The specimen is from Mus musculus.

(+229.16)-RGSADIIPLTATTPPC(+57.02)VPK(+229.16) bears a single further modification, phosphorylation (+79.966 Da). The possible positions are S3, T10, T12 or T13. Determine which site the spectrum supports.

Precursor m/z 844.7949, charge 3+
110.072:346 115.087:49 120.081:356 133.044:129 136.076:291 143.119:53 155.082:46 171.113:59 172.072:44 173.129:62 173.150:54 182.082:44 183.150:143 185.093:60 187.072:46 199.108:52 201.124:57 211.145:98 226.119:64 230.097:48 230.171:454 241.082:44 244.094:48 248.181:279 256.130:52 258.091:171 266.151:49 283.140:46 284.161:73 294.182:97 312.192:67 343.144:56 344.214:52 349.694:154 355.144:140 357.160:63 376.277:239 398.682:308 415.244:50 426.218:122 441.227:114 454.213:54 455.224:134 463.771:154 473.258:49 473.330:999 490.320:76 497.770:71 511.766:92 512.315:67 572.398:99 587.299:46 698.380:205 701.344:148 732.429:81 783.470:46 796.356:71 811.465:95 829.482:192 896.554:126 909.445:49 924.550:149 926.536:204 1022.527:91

ion(s): b(5)++ at 398.682, b(6)++ at 455.224 and b(7)++ at 511.766 | fits: S3 | does not fit: T10. Ion evidence (b(5)++ at 398.682, b(6)++ at 455.224 and b(7)++ at 511.766) fits S3, not T12. Ion(s) b(5)++ at 398.682, b(6)++ at 455.224 and b(7)++ at 511.766: match for S3, no match for T13. Position of the modification: S3. Written out: (+229.16)-RGS(+79.97)ADIIPLTATTPPC(+57.02)VPK(+229.16).

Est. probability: 0.99
Fragment annotation:
133.044: imm C(cam)
171.113: int. TP-CO
183.150: int. IP-CO
187.072: int. AD
199.108: int. TP
211.145: int. IP
230.097: int. PC(+57.02)-CO
230.171: intact tag
258.091: int. PC(+57.02)
294.182: int. PLT-H2O
312.192: int. PLT
349.694: b(5)-H3PO4++
355.144: int. PPC(+57.02)
357.160: int. PC(+57.02)V
376.277: y(1)+
398.682: b(5)++
415.244: y(5)++
454.213: int. PPC(+57.02)V
455.224: b(6)++
463.771: y(6)++
473.330: y(2)+
511.766: b(7)++
512.315: b(3)-H3PO4+
572.398: y(3)+
698.380: b(5)-H3PO4+
732.429: y(4)+
796.356: b(5)+
811.465: b(6)-H3PO4+
829.482: y(5)+
909.445: b(6)+
924.550: b(7)-H3PO4+
926.536: y(6)+
1022.527: b(7)+